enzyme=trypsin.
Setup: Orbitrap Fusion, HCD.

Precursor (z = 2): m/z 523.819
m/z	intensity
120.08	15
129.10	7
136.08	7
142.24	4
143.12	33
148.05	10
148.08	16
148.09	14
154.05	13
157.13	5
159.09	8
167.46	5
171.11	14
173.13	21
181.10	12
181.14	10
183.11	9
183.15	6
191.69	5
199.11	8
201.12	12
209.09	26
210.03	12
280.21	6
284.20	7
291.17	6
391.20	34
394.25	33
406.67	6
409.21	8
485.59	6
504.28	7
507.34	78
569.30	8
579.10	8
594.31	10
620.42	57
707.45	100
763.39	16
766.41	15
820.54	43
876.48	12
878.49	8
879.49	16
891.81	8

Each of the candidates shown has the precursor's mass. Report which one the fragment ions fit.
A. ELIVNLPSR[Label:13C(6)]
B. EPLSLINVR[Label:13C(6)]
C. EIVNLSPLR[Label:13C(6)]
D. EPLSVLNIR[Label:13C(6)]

B, peptide EPLSLINVR[Label:13C(6)]. Matched b and y ions by option: 1 for A, 7 for B, 1 for C and 4 for D.

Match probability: 0.99
Interpreted peaks: 173.13 internal LS-CO | 181.14 y1 | 183.11 internal LS-H2O | 199.11 a2 | 201.12 internal LS | 209.09 b2-H2O | 280.21 y2 | 394.25 y3 | 409.21 b4-H2O | 507.34 y4 | 620.42 y5 | 707.45 y6 | 820.54 y7